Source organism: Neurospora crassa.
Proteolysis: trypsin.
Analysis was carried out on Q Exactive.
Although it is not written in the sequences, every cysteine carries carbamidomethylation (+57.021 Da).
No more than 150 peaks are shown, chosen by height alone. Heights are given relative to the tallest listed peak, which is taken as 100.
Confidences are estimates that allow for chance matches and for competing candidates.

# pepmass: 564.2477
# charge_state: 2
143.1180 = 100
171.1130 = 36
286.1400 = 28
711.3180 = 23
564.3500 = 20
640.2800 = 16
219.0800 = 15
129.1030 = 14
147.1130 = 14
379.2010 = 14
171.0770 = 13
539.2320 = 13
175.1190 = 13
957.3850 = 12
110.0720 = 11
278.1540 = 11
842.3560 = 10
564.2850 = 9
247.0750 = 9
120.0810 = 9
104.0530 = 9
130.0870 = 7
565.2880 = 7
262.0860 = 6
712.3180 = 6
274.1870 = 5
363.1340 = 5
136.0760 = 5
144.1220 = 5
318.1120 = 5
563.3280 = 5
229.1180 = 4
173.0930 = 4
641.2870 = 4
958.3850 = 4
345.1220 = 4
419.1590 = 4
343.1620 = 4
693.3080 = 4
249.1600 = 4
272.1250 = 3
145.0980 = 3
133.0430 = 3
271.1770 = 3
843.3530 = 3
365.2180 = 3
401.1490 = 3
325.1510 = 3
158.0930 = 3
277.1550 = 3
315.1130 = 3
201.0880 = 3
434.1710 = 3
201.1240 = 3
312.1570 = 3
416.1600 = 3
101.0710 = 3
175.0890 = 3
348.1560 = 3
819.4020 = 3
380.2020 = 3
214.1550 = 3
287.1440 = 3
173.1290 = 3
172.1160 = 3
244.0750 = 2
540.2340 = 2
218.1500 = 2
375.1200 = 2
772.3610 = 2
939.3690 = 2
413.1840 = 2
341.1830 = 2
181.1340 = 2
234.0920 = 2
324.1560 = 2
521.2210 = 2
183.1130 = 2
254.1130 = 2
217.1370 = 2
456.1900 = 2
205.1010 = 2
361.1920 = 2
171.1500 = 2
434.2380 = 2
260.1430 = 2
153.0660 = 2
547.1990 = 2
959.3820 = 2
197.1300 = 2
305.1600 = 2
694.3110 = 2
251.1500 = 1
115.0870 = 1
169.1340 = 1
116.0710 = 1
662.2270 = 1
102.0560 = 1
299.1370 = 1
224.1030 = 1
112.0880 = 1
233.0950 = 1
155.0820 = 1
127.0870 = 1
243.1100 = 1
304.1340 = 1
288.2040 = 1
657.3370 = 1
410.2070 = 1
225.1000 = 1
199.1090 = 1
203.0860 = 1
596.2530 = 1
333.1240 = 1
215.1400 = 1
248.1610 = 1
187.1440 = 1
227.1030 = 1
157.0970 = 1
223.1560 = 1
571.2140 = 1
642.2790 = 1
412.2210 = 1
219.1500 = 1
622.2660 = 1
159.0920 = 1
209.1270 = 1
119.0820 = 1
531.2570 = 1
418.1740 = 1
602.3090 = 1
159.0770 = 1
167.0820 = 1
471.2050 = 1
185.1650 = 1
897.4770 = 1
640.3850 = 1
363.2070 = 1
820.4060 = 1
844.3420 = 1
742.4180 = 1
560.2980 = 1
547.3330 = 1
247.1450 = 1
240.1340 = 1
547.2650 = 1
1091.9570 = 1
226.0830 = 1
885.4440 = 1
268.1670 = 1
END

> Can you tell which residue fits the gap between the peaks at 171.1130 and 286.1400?
The gap is 115.0270, which matches aspartate (D), residue mass 115.0269.

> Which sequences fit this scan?
GLDMATCTMK (prob. 0.99)

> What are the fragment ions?
104.0530 imm. M | 129.1030 y1-H2O | 130.0870 y1-NH3 | 133.0430 imm. C(cam) | 143.1180 a2 | 144.1220 a2 iso1 | 145.0980 internal AT-CO | 147.1130 y1 | 155.0820 internal AT-H2O | 171.1130 b2 | 172.1160 b2 iso1 | 173.0930 internal AT | 175.0890 internal MA-CO | 201.1240 internal LD-CO | 203.0860 internal MA | 205.1010 internal TM-CO | 219.0800 internal DM-CO | 229.1180 internal LD | 233.0950 internal TM | 234.0920 internal TC-CO | 244.0750 internal TC-H2O | 247.0750 internal DM | 260.1430 y2-H2O | 262.0860 internal TC | 278.1540 y2 | 286.1400 b3 | 287.1440 b3 iso1 | 304.1340 internal MAT | 315.1130 internal ATC-H2O | 318.1120 internal DMA | 333.1240 internal ATC | 345.1220 internal TCT-H2O | 361.1920 y3-H2O | 363.1340 internal TCT | 379.2010 y3 | 380.2020 y3 iso1 | 419.1590 internal DMAT | 434.1710 internal ATCT | 521.2210 y4-H2O | 539.2320 y4 | 540.2340 y4 iso1 | 622.2660 y5-H2O | 640.2800 y5 | 641.2870 y5 iso1 | 693.3080 y6-H2O | 694.3110 y6-H2O iso1 | 711.3180 y6 | 712.3180 y6 iso1 | 842.3560 y7 | 843.3530 y7 iso1 | 939.3690 y8-H2O | 957.3850 y8 | 958.3850 y8 iso1 | 959.3820 y8 iso2

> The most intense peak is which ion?
The peak at m/z 143.1180 comes from a2, that is, the first 2 residues (GL), charge 1+, minus CO.

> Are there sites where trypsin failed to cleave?
None.

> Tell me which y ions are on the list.
y1, y2, y3, y4, y5, y6, y7 and y8.